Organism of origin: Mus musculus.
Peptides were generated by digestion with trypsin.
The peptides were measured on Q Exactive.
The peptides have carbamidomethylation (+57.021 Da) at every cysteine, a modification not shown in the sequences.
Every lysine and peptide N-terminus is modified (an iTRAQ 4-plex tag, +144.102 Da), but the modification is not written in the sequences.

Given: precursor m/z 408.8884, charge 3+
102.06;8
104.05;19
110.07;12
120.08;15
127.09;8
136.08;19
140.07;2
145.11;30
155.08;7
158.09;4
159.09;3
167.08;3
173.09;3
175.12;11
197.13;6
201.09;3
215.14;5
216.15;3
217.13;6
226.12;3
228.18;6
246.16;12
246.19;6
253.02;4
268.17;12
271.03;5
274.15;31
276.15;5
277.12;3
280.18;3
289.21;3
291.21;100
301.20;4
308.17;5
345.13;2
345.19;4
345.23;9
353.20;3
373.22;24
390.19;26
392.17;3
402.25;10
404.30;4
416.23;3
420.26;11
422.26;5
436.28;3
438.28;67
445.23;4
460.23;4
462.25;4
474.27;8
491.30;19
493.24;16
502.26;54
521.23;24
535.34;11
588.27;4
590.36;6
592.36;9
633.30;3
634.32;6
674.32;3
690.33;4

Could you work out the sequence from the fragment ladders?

Given a precursor m/z of 408.8884 and a charge of 3+, the neutral mass equals 1223.643 Da.

Reading from the C-terminal end, the y series starts at water plus a proton (19.018):
y1 291.21: +272.19 = K(+144.10)
y2 438.28: +147.07 = F
y3 535.34: +97.06 = P
y4 592.36: +57.02 = G
Difference between MH+ and the last y ion: 632.29 = unidentified residues

The b ions, taken from the N-terminus, build up from a proton (1.007):
b1 274.15: +273.14 = E with the terminal +144.10
b2 373.22: +99.07 = V
b3 502.26: +129.04 = E
b4 633.30: +131.04 = M
b5 690.33: +57.03 = G
Subtract the last b ion from the whole peptide (MH+, less water): 516.31 = unidentified residues

Answer: the peptide is EVEMGPFK, with calculated mass 1223.646 Da.

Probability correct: 0.99
Annotated peaks:
ion	m/z
Imm-E	102.06
Imm-M	104.05
Imm-F	120.08
internal GP-CO	127.09
cleaved tag	145.11
internal GP	155.08
a1	246.16
y3++	268.17
b1	274.15
y1	291.21
a2	345.23
b2	373.22
y2	438.28
a3	474.27
b3	502.26
y3	535.34
y4	592.36
b4	633.30
b5	690.33